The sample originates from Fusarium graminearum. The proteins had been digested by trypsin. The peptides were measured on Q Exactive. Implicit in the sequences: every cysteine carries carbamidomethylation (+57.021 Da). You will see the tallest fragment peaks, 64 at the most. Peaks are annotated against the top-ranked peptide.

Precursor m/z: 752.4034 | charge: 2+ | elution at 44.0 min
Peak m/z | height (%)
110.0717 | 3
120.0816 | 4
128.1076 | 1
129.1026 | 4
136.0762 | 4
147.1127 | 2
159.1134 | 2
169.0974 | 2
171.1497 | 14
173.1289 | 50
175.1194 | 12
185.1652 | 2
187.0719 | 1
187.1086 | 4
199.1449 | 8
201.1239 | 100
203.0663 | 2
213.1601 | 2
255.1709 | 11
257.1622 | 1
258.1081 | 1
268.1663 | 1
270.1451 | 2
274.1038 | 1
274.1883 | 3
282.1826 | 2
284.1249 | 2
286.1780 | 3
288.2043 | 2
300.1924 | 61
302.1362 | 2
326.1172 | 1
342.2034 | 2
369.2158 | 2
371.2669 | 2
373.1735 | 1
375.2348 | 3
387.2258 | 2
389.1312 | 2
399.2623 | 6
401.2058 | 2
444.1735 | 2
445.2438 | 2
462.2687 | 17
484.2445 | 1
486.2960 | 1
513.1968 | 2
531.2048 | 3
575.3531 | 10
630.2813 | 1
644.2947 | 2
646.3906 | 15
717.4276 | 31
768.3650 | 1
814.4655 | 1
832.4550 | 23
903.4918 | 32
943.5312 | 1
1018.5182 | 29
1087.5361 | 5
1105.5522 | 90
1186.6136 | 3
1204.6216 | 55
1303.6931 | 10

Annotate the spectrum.
mz,ion
159.1134,internal VS-CO
169.0974,internal VS-H2O
171.1497,internal VV-CO
173.1289,a2+
175.1194,y1+
185.1652,internal LV-CO
187.0719,internal DA
187.1086,internal VS
199.1449,internal VV
201.1239,b2+
203.0663,internal SD
213.1601,internal LV
257.1622,y2-NH3+
258.1081,internal ADA
268.1663,internal VVS-H2O
274.1038,internal SDA
274.1883,y2+
282.1826,b3-H2O+
284.1249,internal VSD-H2O
286.1780,internal VVS
300.1924,b3+
302.1362,internal VSD
371.2669,a4+
373.1735,internal VSDA
375.2348,y3+
389.1312,internal SDAD
399.2623,b4+
401.2058,internal VVSD
445.2438,y4-NH3+
462.2687,y4+
486.2960,b5+
575.3531,y5+
646.3906,y6+
717.4276,y7+
832.4550,y8+
903.4918,y9+
1018.5182,y10+
1087.5361,y11-H2O+
1105.5522,y11+
1186.6136,y12-H2O+
1204.6216,y12+
1303.6931,y13+

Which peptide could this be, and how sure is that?
SLVVSDADAAISTVR
Certainty: high, 99%
Could also be: none close

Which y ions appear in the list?
y1, y2, y3, y4, y5, y6, y7, y8, y9, y10, y11, y12 and y13.

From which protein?
L-serine ammonia-lyase (FUG_LOCUS122215, A0A4U9FGL3, Gibberella zeae), residues 383 to 397.

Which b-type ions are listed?
b2, b3, b4 and b5.

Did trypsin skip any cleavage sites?
It has none.